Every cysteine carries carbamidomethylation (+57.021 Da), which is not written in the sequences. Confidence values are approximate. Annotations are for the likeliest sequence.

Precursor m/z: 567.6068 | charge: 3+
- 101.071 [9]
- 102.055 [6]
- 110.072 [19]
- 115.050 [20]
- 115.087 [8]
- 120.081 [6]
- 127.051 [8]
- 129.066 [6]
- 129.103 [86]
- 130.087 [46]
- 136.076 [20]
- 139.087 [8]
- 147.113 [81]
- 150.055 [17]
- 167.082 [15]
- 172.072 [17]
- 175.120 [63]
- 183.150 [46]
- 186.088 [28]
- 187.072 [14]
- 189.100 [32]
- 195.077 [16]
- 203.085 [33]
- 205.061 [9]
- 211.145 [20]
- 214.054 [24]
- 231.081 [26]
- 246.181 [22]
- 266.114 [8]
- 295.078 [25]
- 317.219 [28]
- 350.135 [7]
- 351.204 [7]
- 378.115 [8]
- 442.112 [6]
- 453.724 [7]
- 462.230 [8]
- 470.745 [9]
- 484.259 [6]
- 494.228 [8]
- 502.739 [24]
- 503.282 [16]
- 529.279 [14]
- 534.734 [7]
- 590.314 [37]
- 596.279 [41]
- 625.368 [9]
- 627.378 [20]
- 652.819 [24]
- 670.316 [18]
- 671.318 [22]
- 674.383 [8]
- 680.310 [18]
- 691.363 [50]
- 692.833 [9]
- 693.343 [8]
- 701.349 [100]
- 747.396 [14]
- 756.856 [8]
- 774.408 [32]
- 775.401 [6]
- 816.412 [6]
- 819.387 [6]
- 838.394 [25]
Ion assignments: y12++ = 701.349, y1 = 175.120, y10++ = 596.279, y11++ = 652.819, b2 = 115.050, imm Y = 136.076, b3 = 172.072, y4 = 529.279, imm Q = 101.071, y12-NH3++ = 692.833, y13-NH3++ = 756.856, imm E = 102.055
Call: GGGQPLGGDRNYPQER - 0.90
Modifications: none
Formula: C70H109N25O25
Calculated mass: 1699.8026 Da
Error: -2.4 ppm
Explained intensity: 24%
Bond coverage: 7 of 15
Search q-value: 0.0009
Protein match: KH domain RNA-binding protein (NCU06251, U9W326)
Protein's organism: Neurospora crassa
Precursor neutral mass: 1699.799 Da
Residues the ladder does not order: G7-Y12, P13-E15

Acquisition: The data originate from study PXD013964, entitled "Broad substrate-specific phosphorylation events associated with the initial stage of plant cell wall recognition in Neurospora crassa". Sample from Neurospora crassa. Sample conditions: strain: FGSC 2489; genotype: wild type; medium: Vogel's salts, pre-grown on 2% sucrose; treatment: D-xylose; dose: 2 mM; time: 2 minute. For digestion, trypsin was used. The spectra were recorded on Q Exactive.